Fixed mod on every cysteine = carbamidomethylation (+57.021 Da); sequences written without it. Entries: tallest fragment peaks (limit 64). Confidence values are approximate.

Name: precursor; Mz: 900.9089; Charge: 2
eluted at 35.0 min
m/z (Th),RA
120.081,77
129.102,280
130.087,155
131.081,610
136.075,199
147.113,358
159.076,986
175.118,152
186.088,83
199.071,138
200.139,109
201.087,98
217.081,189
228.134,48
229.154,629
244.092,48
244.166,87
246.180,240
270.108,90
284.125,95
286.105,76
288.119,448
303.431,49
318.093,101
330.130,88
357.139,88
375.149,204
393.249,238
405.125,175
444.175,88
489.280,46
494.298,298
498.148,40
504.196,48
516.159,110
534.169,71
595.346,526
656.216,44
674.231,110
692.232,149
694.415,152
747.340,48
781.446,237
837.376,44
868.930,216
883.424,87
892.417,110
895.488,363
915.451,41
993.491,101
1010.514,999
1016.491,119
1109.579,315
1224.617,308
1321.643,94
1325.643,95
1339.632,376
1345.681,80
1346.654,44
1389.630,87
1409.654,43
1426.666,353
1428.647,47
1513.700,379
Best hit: SAESSDDVDNSVTTFVK
ID confidence: near certain
Modified residues: none
Chemical formula: C74H117N19O33
Monoisotopic mass: 1799.8061 Da
Precursor mass error: -1.6 ppm
Bond coverage: 15 of 16
Precursor neutral mass: 1799.803 Da
Order not shown by the fragments: S1-A2
Assigned peaks:
1010.51	y9
159.08	b2
229.15	y2-NH3
131.08	a2
595.35	y5
288.12	b3
1513.70	y14
1339.63	y12
895.49	y8
147.11	y1
1426.67	y13
1109.58	y10
1224.62	y11
494.30	y4
129.10	y1-H2O
246.18	y2
393.25	y3
781.45	y7
375.15	b4
217.08	internal-ES
405.13	internal-SSDD
130.09	y1-NH3
694.42	y6
692.23	b7
199.07	internal-ES-H2O
674.23	b7-H2O
318.09	internal-SDD
993.49	y9-NH3
201.09	internal-AE
1321.64	y12-H2O
270.11	b3-H2O
357.14	b4-H2O
444.18	b5-H2O
330.13	internal-DDV
120.08	imm. F
1409.65	y13-NH3

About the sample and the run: The proteins underwent trypsin digestion. Fragmented by HCD.